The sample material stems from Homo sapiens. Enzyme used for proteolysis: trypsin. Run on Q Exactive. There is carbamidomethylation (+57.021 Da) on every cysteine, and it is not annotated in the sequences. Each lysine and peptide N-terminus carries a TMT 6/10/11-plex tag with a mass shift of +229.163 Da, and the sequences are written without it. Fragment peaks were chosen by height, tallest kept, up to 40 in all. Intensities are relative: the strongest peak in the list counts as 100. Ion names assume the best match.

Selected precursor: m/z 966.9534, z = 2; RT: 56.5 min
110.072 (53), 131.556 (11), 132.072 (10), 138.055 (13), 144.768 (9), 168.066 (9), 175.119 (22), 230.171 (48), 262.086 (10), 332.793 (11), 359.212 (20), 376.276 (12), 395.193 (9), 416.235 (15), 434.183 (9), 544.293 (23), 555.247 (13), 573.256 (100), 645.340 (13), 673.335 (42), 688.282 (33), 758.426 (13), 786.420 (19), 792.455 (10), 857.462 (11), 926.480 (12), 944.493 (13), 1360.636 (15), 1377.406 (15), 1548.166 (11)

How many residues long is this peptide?
Length: 15 residues.

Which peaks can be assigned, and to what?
{"175.119": "y1 +R", "573.256": "y4 +HTC", "688.282": "y5 +D", "359.212": "b1 +E", "416.235": "b2 +G", "544.293": "b3 +Q", "673.335": "b4 +E", "786.420": "b5 +I", "857.462": "b6 +A", "944.493": "b7 +S", "1360.636": "b11", "555.247": "y4-H2O", "926.480": "b7-H2O", "645.340": "a4", "758.426": "a5", "262.086": "int TC", "110.072": "H immonium", "230.171": "intact tag"}

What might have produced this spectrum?
EGQEIASVSDDHTCR (high, 99%)

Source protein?
Nucleoporin Nup37 (NUP37, Q8NFH4), residues 136 to 150.

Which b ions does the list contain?
b1, b2, b3, b4, b5, b6, b7 and b11.

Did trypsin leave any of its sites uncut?
None were missed.